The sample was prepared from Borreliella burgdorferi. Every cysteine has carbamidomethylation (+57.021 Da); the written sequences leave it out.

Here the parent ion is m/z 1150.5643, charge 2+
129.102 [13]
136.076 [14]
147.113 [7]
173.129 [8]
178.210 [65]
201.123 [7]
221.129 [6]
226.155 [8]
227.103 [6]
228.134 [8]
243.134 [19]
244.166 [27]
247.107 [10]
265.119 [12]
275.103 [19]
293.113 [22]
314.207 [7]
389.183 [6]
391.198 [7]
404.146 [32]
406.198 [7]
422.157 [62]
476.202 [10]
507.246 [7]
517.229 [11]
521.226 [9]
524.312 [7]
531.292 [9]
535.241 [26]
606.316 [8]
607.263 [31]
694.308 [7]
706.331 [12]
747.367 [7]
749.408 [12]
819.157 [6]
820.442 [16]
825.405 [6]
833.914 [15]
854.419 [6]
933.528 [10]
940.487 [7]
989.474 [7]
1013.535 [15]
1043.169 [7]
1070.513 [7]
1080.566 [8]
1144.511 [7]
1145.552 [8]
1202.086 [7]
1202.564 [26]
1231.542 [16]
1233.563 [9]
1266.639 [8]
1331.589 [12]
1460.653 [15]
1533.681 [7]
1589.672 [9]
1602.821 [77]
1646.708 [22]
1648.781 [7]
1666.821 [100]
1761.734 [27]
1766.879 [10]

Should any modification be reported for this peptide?
Yes, list oxidation on M12.

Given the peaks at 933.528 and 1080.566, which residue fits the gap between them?
The match is methionine (M) with oxidation: gap 147.038, residue mass 147.035.

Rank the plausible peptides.
EYELVPSSESVM[Oxidation]LASLDSSIK
Confidence: confident
Alternative assignments: none

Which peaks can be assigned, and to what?
- y16+, 1666.821
- y16-CH4SO+, 1602.821
- b3+, 422.157
- b3-H2O+, 404.146
- b11-H2O+, 1202.564
- b4+, 535.241
- b2+, 293.113
- internal EL, 243.134
- b2-H2O+, 275.103
- y8+, 820.442
- y16++, 833.914
- immonium Y, 136.076
- y1-H2O+, 129.102
- y7+, 749.408
- a2+, 265.119
- b4-H2O+, 517.229
- internal VM[Oxidation], 247.107
- y9+, 933.528
- internal SL-CO, 173.129
- y10+, 1080.566
- y1+, 147.113
- internal YEL, 406.198
- internal SL, 201.123
- a4+, 507.246
- y16-NH3++, 825.405

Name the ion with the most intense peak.
The annotation at m/z 1666.821 is y16+, which stands for the last 16 residues (PSSESVMLASLDSSIK), charge 1+.

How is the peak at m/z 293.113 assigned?
m/z 293.113 is b2+: the first 2 residues (EY), charge 1+.

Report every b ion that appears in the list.
b2, b3 and b4.

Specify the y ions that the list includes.
y1, y7, y8, y9, y10 and y16.